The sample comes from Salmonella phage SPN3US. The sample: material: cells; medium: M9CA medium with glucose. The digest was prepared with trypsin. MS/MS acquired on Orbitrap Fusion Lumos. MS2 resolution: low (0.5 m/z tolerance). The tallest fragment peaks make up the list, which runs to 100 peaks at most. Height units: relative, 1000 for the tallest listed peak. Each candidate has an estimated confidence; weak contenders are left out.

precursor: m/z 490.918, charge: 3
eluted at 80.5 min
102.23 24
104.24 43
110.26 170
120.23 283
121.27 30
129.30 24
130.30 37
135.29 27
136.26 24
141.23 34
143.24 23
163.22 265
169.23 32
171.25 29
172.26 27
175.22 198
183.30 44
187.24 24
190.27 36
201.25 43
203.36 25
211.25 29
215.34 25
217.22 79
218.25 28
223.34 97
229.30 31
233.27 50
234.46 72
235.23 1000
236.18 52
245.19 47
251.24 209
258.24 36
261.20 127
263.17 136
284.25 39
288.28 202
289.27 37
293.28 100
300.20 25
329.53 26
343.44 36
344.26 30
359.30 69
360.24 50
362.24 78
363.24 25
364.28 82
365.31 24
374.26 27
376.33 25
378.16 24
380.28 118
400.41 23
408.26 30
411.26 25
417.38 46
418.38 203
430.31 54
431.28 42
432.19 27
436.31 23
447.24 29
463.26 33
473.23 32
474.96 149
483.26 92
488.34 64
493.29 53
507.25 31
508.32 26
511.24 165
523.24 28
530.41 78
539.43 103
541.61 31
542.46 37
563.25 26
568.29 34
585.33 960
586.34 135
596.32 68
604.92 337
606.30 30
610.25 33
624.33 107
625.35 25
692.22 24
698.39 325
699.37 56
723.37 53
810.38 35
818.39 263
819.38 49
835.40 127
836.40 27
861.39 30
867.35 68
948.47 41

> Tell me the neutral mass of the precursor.
Neutral mass: 1469.732 Da; formula: (m/z − 1.00728) × 3.

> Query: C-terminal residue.
Arginine, symbol R.

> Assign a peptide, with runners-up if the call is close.
DFMELHLPAELR, probability 99%

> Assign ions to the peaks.
175.22 y1; 288.28 y2; 417.38 y3; 488.34 y4; 585.33 y5; 293.28 y5++; 698.39 y6; 835.40 y7; 418.38 y7++; 474.96 y8++; 539.43 y9++; 604.92 y10++; 263.17 b2; 523.24 b4; 818.39 y7-NH3; 483.26 b8-H2O++; 235.23 a2; 110.26 immonium H; 120.23 immonium F; 586.34 y5 isotope; 699.37 y6 isotope; 819.38 y7-NH3 isotope; 836.40 y7 isotope

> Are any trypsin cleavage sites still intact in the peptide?
Zero.

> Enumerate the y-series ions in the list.
y1, y2, y3, y4, y5, y6, y7, y8, y9 and y10.

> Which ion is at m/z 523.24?
Peak m/z 523.24 -> b4: the first 4 residues (DFME), charge 1+.

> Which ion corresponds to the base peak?
That peak, m/z 235.23, is a2: the first 2 residues (DF), charge 1+, minus CO.